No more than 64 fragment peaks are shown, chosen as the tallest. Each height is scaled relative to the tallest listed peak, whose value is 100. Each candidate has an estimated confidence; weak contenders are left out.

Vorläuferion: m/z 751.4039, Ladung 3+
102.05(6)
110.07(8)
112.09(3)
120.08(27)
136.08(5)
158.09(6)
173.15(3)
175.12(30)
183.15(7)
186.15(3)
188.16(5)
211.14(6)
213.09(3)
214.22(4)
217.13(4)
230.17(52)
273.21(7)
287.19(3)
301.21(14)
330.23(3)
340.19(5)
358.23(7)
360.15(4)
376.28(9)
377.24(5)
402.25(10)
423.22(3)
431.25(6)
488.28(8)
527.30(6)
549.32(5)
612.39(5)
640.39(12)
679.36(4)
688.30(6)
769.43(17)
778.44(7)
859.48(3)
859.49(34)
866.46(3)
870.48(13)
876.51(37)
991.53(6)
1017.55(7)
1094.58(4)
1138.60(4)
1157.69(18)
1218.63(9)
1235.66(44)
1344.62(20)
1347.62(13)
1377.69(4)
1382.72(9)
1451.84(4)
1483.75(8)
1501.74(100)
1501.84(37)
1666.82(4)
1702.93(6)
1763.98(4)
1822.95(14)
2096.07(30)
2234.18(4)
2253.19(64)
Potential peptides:
1) [TMT6plex]-AEPLETFPFDQSK[TMT6plex]ER (confidence 99%)
Modified residues: a TMT 6/10/11-plex tag on the N-terminus and a TMT 6/10/11-plex tag on K13
Error: +0.4 ppm
Bonds covered: 11 of 14
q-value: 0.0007
Source protein: Sulfide:quinone oxidoreductase, mitochondrial (SQOR, Q9Y6N5)
Order taken from the database: Q11-E14
Peak assignments: 230.17 intact tag | 1235.66 y8 | 876.51 y5 | 175.12 y1 | 120.08 F immonium | 769.43 b5 | 1822.95 y13 | 301.21 b1 | 870.48 b6 | 640.39 b4 | 402.25 a2 | 1382.72 y9 | 1218.63 y8-NH3 | 273.21 a1 | 1017.55 b7 | 527.30 b3 | 991.53 y6 | 158.09 y1-NH3 | 102.05 E immonium | 340.19 int(EPL) | 612.39 a4 | 360.15 int(PFD) | 1138.60 y7 | 112.09 R-NH3 immonium | 859.48 y5-NH3

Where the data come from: Taxonomy: Homo sapiens. Recorded for this sample: material: esophageal biopsy; multiplexed: Barrett's esophagus, paired adjacent normal and non-Barrett's control biopsies. Proteins were subjected to digestion with trypsin. Tandem mass spectra were obtained on Q Exactive HF-X. The peak lists were processed by MaxQuant, which moves fragments of known charge to their 1+ m/z.